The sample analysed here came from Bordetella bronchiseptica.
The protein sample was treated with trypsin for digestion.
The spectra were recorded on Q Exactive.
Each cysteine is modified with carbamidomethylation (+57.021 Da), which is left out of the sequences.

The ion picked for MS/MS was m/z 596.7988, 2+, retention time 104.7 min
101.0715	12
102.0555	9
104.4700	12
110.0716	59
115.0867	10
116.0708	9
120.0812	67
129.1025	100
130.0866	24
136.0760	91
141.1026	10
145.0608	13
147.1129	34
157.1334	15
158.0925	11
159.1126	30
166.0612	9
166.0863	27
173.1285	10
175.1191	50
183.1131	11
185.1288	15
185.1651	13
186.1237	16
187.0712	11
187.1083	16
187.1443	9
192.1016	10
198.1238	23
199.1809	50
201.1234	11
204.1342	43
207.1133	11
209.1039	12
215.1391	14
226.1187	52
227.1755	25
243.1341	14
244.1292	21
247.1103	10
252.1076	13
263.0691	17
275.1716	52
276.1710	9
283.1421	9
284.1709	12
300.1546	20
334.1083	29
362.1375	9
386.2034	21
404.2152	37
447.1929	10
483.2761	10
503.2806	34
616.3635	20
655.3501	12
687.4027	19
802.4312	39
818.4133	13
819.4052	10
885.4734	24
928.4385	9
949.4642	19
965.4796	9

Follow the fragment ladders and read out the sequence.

Precursor (2+) at m/z 596.7988: neutral mass 1191.583 Da.

The y series goes from the C-terminus, and its starting value is water plus a proton (19.018):
y1 147.1129: +128.0951 = K
y2 204.1342: +57.0213 = G
y3 275.1716: +71.0374 = A
y4 404.2152: +129.0436 = E
y5 503.2806: +99.0654 = V
y6 616.3635: +113.0829 = L/I
y7 687.4027: +71.0392 = A
y8 802.4312: +115.0285 = D
y9 949.4642: +147.0330 = M(+15.99)
Between the last y ion and the whole peptide (MH+): 243.13 = possibly D + K, or R + S (order not shown)

Beginning at a proton (1.007), read the b ions from the N-terminus:
b2 145.0608: +144.0535 = possibly G + S (order not shown)
b3 244.1292: +99.0684 = V

The steps fix (144.0535 Da)VM(ox)DALVEAGK, where a mass stands for residues that they leave open. Read L as L or I.

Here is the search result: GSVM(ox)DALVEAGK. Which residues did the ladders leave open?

144.0535 = GS (calculated 144.053)
Total: 1191.581 Da calculated, 1191.583 Da from the precursor.

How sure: high, 99%
Peak identities: 102.0555 imm E, 129.1025 y1-H2O, 130.0866 y1-NH3, 145.0608 b2, 147.1129 y1, 186.1237 y2-H2O, 187.1083 y2-NH3, 204.1342 y2, 226.1187 b3-H2O, 244.1292 b3, 275.1716 y3, 300.1546 internal DAL, 334.1083 internal M(ox)DA, 362.1375 internal VM(ox)D, 386.2034 y4-H2O, 404.2152 y4, 447.1929 internal M(ox)DAL, 503.2806 y5, 616.3635 y6, 687.4027 y7, 802.4312 y8, 885.4734 y9-CH4SO, 949.4642 y9